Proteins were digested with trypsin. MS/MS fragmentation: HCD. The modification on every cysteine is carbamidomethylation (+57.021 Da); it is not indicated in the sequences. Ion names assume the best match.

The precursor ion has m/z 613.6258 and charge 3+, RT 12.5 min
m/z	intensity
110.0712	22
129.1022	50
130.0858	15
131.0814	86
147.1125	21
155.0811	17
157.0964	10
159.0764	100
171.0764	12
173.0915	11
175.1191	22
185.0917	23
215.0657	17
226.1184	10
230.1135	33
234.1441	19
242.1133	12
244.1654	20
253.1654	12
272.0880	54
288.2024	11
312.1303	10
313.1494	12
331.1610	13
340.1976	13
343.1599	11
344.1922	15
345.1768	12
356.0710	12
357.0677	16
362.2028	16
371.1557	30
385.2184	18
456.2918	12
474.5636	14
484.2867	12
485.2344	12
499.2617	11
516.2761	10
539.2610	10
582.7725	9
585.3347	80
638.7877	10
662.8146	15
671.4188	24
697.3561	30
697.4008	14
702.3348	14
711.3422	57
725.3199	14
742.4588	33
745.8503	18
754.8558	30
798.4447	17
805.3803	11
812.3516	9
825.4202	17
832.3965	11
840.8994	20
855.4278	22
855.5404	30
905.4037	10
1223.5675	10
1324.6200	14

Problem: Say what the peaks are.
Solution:
110.0712,imm(H)
129.1022,y1-18
130.0858,y1-17
131.0814,a2
147.1125,y1
157.0964,int. SP-28
159.0764,b2
173.0915,y3-17^2
185.0917,int. SP
230.1135,b3
234.1441,y2
312.1303,int. SSH
313.1494,b4-18
331.1610,b4
343.1599,int. SPTG
344.1922,y3-18
345.1768,y3-17
362.2028,y3
499.2617,y4
662.8146,y13^2
697.3561,y6
702.3348,y14-18^2
711.3422,y14^2
745.8503,y15-18^2
754.8558,y15^2
805.3803,y16^2
840.8994,y17^2
855.4278,y8
1223.5675,y12
1324.6200,y13

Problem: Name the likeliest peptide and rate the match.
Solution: SAATSPTGSSHGTPTHQSK
Assignment confidence: 99%